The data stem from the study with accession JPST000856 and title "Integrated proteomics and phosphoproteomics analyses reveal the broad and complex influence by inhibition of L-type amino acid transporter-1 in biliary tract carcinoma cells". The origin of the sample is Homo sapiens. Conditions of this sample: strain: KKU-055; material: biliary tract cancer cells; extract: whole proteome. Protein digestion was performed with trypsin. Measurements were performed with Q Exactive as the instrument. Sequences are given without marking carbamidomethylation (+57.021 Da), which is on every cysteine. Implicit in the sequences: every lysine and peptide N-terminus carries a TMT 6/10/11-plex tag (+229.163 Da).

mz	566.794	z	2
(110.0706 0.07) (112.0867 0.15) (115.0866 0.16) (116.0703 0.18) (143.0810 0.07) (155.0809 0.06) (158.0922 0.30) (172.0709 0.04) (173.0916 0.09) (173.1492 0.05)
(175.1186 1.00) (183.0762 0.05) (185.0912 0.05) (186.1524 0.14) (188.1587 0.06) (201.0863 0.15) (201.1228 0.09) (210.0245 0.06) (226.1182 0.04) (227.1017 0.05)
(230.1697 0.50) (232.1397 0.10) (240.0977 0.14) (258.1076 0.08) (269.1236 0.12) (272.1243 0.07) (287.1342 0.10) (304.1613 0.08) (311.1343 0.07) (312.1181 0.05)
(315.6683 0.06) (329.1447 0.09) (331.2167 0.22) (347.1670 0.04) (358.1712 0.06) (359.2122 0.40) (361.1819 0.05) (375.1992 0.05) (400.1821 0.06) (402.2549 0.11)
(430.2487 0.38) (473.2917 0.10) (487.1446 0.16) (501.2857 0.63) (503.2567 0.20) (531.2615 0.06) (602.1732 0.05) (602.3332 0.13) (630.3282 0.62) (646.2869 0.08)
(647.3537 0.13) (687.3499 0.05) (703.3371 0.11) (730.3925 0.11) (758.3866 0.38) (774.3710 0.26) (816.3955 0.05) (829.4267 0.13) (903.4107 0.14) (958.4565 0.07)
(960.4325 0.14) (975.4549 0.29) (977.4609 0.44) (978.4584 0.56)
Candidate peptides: {"EAAEQAER": 0.99}
Modifications: only the fixed ones | Chemical formula: C43[13C]4H78N13[15N]O18 | Calculated mass: 1131.5723 Da | Share of listed intensity explained: 67% | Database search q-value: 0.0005
Annotated peaks: {"imm R-NH3": 112.09, "AA-CO internal": 115.09, "AA internal": 143.08, "y1-NH3": 158.09, "AE-CO internal": 173.09, "y1": 175.12, "AE-H2O internal": 183.08, "AE internal": 201.09, "whole tag": 230.17, "EQ-H2O internal": 240.10, "EQ internal": 258.11, "AAE internal": 272.12, "y2-NH3": 287.13, "y2": 304.16, "AEQ-H2O internal": 311.13, "AEQ internal": 329.14, "a1": 331.22, "y3-NH3": 358.17, "b1": 359.21, "y3": 375.20, "AAEQ internal": 400.18, "a2": 402.25, "b2": 430.25, "a3": 473.29, "b3": 501.29, "y4": 503.26, "a4": 602.33, "b4": 630.33, "y6": 703.34, "a5": 730.39, "b5": 758.39, "y7": 774.37, "b6": 829.43}